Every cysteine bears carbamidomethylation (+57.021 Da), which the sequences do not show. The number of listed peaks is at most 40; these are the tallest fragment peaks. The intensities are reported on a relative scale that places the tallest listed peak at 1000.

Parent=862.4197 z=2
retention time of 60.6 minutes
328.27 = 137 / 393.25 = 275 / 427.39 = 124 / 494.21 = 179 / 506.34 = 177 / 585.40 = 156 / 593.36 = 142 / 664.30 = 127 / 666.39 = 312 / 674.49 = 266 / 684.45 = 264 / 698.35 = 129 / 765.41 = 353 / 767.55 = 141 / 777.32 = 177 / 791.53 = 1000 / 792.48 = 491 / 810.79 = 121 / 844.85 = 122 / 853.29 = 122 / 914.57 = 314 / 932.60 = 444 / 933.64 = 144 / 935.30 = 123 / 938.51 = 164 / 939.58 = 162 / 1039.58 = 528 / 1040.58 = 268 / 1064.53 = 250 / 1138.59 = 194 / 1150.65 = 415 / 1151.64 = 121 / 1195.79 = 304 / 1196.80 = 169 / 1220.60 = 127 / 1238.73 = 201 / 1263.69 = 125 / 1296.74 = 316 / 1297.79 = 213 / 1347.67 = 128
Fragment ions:
* 494.21 = y4
* 765.41 = y7 +EAA
* 935.30 = y9 +AV
* 1150.65 = y11 +SQ
* 1263.69 = y12 +I
* 853.29 = prec-H2O^2+
* 1151.64 = y11 13C
Possible peptides:
1. TSSNAISQAVEAAMTSR (confidence 0.90)
Modifications: none
Monoisotopic mass: 1722.8207 Da
Precursor mass error: +2.4 ppm
Matched intensity: 15%
Bond coverage: 5 of 16
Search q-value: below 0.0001
Neutral mass: 1722.825 Da
Stretches of unproven order: T1-A5, S7-Q8, A9-V10, E11-A13, M14-R17

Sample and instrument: The sample material stems from Cutibacterium granulosum DSM 20700. Digestion was done with trypsin. The measurements used Orbitrap Fusion Lumos as the mass spectrometer and CID for fragmentation. Fragment masses are of low resolution, good to about 0.5 m/z.